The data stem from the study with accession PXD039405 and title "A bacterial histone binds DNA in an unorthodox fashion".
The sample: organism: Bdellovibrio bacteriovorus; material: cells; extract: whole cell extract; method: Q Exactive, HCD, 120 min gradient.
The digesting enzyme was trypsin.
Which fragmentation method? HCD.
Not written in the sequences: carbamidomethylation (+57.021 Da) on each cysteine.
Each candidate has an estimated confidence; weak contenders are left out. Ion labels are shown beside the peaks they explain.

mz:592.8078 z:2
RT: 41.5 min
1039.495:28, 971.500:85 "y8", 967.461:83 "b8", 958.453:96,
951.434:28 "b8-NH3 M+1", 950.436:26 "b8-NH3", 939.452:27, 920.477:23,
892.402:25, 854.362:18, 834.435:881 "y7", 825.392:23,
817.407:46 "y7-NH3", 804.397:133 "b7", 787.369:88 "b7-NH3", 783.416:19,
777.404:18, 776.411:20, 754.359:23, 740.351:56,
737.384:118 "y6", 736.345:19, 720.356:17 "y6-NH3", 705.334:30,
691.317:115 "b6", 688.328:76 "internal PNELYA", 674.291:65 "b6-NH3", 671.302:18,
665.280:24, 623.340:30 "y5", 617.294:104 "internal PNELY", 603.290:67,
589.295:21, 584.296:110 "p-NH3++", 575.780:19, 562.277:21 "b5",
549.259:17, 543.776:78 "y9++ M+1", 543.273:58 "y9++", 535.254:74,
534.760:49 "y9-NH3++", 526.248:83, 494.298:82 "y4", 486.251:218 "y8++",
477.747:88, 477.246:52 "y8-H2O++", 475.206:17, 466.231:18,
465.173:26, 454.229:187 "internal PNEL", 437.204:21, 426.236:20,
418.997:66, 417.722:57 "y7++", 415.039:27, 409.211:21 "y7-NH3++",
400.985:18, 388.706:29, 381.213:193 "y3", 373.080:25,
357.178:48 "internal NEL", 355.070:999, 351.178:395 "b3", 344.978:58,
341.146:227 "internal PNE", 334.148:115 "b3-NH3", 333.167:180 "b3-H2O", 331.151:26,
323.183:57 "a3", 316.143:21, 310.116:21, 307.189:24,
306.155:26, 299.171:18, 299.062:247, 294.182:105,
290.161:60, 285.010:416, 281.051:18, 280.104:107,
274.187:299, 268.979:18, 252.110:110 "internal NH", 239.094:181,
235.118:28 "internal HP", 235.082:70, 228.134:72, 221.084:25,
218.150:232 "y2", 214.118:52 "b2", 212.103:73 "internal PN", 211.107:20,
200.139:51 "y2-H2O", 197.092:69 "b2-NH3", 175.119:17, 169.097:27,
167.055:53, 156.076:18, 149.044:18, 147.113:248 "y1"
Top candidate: VNHPNELYAK
Estimated confidence: very high
Runners-up: none close
Calculated monoisotopic mass: 1183.5986 Da; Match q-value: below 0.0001; Protein's organism: Bdellovibrio bacteriovorus; Order not fixed by the main ion series: none
Further peaks fit a co-eluting peptide: VQAFHHGDFK (2+), giving b2 228.13, y2 294.18, b3 299.17, y4 466.23, y5 603.29, y6 740.35, b8 892.40, y8 958.45